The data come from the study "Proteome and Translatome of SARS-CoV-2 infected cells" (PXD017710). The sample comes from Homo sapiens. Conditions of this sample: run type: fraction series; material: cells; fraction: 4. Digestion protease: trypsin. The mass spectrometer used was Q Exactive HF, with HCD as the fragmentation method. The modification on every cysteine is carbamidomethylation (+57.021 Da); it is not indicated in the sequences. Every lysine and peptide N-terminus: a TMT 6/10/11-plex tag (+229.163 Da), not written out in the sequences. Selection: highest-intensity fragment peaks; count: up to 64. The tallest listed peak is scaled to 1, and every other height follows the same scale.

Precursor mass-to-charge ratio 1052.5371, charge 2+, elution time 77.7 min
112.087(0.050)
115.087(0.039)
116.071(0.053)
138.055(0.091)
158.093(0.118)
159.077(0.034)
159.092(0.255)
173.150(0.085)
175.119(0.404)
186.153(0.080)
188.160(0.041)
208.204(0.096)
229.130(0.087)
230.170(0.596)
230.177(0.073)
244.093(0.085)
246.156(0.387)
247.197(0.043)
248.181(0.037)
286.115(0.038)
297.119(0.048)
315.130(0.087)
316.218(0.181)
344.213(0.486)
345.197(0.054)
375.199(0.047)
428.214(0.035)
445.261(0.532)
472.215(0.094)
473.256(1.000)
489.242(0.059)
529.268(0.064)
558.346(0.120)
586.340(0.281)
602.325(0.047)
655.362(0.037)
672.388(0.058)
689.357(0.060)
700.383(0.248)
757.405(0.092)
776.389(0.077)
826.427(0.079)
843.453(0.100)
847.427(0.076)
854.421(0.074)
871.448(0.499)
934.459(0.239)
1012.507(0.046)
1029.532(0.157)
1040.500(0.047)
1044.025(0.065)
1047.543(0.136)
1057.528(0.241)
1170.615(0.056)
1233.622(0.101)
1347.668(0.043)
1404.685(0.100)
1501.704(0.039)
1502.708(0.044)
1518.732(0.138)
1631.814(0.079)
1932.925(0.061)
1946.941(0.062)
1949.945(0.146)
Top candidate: NEINGNWISASSINEAR
Estimated confidence: firm
PTMs: only the fixed ones
Chemical formula: C86[13C]4H143N26[15N]O31
Theoretical neutral mass: 2103.0548 Da
Share of listed intensity explained: 87%
Bond coverage: 16 of 16
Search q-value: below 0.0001
Source protein: Programmed cell death protein 4 (PDCD4, Q53EL6)
Position in protein: 38-54
Observed mass: 2103.060 Da
Ions assigned: R-NH3 immonium = 112.087 | y1-NH3 = 158.093 | int. SA = 159.077 | W immonium = 159.092 | y1 = 175.119 | y2-NH3 = 229.130 | tag ion = 230.170 | int. NE = 244.093 | y2 = 246.156 | int. NGN = 286.115 | int. NEA-H2O = 297.119 | int. NEA = 315.130 | a1 = 316.218 | b1 = 344.213 | y3 = 375.199 | int. INEA = 428.214 | a2 = 445.261 | y4-NH3 = 472.215 | b2 = 473.256 | y4 = 489.242 | a3 = 558.346 | b3 = 586.340 | y5 = 602.325 | a4 = 672.388 | y6 = 689.357 | b4 = 700.383 | b5 = 757.405 | y7 = 776.389 | a6 = 843.453 | y8 = 847.427 | b6-NH3 = 854.421 | b6 = 871.448 | y9 = 934.459 | y10-H2O = 1029.532 | b7-NH3 = 1040.500 | p-NH3++ = 1044.025 | y10 = 1047.543 | b7 = 1057.528 | b8 = 1170.615 | y11 = 1233.622 | y12 = 1347.668 | y13 = 1404.685 | y14-NH3 = 1501.704 | y14-NH3 isotope = 1502.708 | y14 = 1518.732 | y15 = 1631.814